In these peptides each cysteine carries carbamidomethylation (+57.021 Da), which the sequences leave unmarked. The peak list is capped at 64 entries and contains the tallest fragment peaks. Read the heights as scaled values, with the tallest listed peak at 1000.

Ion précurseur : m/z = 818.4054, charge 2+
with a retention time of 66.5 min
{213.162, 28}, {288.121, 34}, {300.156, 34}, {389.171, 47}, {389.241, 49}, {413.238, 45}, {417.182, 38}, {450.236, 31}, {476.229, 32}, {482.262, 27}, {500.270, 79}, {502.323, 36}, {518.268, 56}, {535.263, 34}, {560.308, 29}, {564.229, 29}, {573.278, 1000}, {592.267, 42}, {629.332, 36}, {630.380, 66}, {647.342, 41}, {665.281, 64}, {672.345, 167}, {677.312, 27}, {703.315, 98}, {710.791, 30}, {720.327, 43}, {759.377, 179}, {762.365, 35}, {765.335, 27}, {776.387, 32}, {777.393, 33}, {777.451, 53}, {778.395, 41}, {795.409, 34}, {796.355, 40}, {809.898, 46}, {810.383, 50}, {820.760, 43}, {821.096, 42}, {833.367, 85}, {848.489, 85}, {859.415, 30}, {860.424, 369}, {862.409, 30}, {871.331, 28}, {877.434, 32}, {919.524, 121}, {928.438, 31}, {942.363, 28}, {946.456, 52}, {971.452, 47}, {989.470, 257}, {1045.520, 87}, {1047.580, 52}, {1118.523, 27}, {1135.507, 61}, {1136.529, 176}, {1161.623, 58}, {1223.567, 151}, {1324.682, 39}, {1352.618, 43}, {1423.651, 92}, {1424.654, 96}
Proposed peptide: IVAESFETSVPWDR (99%)
Mods: none | Calculated monoisotopic mass: 1634.7940 Da | Bond coverage: 10 of 13 | Observed mass: 1634.796 Da
Identified fragments: 213.162 b2, 288.121 internal AES, 300.156 internal VAE, 413.238 b4, 476.229 y3, 482.262 b5-H2O, 500.270 b5, 573.278 y4, 629.332 b6-H2O, 647.342 b6, 672.345 y5, 703.315 y12-H2O 2+, 759.377 y6, 776.387 b7, 809.898 parent-NH3 2+, 859.415 b8-H2O, 860.424 y7, 877.434 b8, 946.456 b9-H2O, 971.452 y8-H2O, 989.470 y8, 1045.520 b10-H2O, 1118.523 y9-H2O, 1136.529 y9, 1223.567 y10, 1352.618 y11, 1423.651 y12, 1424.654 y12 M+1

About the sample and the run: The material is from Adineta vaga. Conditions of this sample: material: whole animal soluble protein extract. enzyme=trypsin. Measurements were performed with timsTOF Pro as the instrument.